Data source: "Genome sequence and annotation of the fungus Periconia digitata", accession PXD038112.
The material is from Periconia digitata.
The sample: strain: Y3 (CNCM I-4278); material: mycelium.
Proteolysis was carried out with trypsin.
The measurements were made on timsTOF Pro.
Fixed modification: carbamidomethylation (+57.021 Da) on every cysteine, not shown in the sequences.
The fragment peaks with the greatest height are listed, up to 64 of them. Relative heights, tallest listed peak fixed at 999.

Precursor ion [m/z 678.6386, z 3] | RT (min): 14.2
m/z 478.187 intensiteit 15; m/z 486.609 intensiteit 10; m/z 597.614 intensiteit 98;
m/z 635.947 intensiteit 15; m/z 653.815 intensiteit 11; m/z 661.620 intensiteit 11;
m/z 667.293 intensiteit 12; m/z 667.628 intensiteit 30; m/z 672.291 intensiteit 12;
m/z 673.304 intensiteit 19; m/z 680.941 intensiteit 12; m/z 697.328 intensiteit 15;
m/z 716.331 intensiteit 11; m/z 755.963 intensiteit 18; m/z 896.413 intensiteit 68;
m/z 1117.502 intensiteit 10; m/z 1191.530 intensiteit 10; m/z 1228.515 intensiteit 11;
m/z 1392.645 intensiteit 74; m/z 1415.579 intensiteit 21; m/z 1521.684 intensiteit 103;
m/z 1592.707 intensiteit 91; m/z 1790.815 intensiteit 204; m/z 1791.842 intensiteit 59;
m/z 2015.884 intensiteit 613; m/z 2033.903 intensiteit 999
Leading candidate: QDPTAESSTADSKDPLDEK
ID confidence: 60%
Neutral mass: 2032.894 Da
Peak labels:
| m/z | ion |
|---|---|
| 597.614 | y17+++ |
| 1392.645 | y13 |
| 1415.579 | b14-H2O |
| 1521.684 | y14 |
| 1592.707 | y15 |
| 1790.815 | y17 |
| 2033.903 | parent |